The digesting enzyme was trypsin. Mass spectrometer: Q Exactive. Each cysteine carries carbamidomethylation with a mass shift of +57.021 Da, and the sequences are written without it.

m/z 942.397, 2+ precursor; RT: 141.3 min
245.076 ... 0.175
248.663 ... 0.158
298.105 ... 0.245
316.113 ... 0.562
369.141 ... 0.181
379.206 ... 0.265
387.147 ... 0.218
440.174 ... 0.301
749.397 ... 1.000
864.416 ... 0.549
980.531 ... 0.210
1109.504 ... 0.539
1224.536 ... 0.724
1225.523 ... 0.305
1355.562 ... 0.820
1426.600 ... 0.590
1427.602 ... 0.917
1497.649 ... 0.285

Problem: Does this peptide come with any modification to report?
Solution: No modifications to list.

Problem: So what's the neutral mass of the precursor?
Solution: It is 1882.779 Da, since (m/z − 1.00728) × 2 gives that value.

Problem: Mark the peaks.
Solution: y3 (379.206); y7 (749.397); y8 (864.416); y10 (1109.504); y11 (1224.536); y12 (1355.562); y13 (1426.600); y14 (1497.649); b2 (245.076); b3 (316.113); b4 (387.147); b3-18 (298.105); b4-18 (369.141); b5-18 (440.174); y13+i (1427.602)

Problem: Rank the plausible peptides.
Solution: EDAAAAMDNMDGAELFGR
Assignment confidence: near certain